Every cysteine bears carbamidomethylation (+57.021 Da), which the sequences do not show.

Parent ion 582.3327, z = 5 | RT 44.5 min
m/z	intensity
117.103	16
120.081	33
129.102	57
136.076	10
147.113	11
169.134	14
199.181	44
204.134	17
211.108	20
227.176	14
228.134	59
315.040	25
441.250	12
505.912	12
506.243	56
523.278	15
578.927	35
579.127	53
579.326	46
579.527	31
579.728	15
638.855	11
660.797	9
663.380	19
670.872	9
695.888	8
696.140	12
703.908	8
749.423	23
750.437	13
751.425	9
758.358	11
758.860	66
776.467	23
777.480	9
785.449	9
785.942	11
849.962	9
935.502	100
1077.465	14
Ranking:
#1 KVKFQAKLEHEYIQNFKILQAGFK (0.90)
Calculated monoisotopic mass: 2906.6171 Da
Precursor error: +3.5 ppm
Bond coverage: 6 of 23
Source protein: Microtubule-associated protein RP/EB family member 1 (MAPRE1, Q15691)
Position in protein: 60-83
Neutral mass: 2906.627 Da
Order not fixed by the main ion series: K1-H10, I13-K17, L19-F23
Assignments: {"y1": 147.11, "y6": 663.38, "y7": 776.47, "y12^2": 703.91, "y13^2": 785.45, "y14^2": 849.96, "b12^2": 751.43, "y1-H2O": 129.10, "y11-NH3^2": 638.86, "p-NH3^5": 578.93, "imm(F)": 120.08, "imm(Y)": 136.08, "p-NH3^5 M+1": 579.13, "p-NH3^5 M+2": 579.33, "p-NH3^5 M+3": 579.53}

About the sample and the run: Sample: Homo sapiens. Peptides were generated by digestion with trypsin. Ions fragmented via HCD.